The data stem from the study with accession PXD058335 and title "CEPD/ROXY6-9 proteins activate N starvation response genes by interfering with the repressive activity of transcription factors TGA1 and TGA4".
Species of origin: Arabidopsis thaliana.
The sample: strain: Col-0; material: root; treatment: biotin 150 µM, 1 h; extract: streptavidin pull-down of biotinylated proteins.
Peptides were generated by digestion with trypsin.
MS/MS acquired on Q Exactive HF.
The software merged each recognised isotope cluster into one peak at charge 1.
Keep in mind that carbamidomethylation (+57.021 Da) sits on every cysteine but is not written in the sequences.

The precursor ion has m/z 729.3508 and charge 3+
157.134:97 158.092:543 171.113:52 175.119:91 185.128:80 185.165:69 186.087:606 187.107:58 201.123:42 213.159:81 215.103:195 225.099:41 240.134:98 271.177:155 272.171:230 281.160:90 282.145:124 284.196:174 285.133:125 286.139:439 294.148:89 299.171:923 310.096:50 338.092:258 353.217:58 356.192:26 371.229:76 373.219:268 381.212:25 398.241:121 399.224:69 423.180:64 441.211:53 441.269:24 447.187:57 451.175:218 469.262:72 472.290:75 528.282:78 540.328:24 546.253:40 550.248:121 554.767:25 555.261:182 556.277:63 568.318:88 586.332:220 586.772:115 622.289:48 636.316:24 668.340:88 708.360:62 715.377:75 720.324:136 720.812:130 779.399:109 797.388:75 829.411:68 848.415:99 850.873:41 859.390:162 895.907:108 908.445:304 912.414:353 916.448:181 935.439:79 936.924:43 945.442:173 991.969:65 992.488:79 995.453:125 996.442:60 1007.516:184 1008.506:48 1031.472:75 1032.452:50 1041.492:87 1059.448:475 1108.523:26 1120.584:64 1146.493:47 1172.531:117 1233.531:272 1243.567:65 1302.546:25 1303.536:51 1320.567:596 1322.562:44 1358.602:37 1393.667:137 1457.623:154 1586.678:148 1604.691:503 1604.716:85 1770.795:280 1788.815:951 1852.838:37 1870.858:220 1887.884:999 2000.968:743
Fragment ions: y1 +R (175.119) | y2 +P (272.171) | y3 +T (373.219) | y4 +V (472.290) | y5 +N (586.332) | y6 +E (715.377) | y7 +N (829.411) | y8 +S (916.448) | y9 +D (1031.472) | y10 +D (1146.493) | y11 +S (1233.531) | y12 +S (1320.567) | y13 +H (1457.623) | y14 +F (1604.691) | y15 2+ +I (859.390) | y16 +A (1788.815) | y17 +V (1887.884) | y18 +L (2000.968) | b2 +NA (186.087) | b3 +L (299.171) | b4 +V (398.241) | y3-NH3 (356.192) | y5-H2O (568.318) | y12-H2O (1302.546) | y12-NH3 (1303.536) | y14-H2O (1586.678) | y15-NH3 2+ (850.873) | y16-H2O (1770.795) | y17-NH3 (1870.858) | y17-H2O 2+ (935.439) | b3-H2O (281.160) | b3-NH3 (282.145) | b4-NH3 (381.212) | a2 (158.092) | a3 (271.177) | internal AL-CO (157.134) | internal VA (171.113) | internal AL (185.128) | internal LV-CO (185.165) | internal VT (201.123) | internal LV (213.159) | internal HS (225.099) | internal ALV (284.196) | internal FH (285.133)
Peptide call: NALVAIFHSSDDSNENVTPR 0.99
PTMs: none | Molecular formula: C92H144N28O34 | Theoretical neutral mass: 2185.0400 Da | Mass error: -4.3 ppm | Backbone bonds with an ion: 18 of 19 | Measured neutral mass: 2185.031 Da | Residues the ladder does not order: N1-A2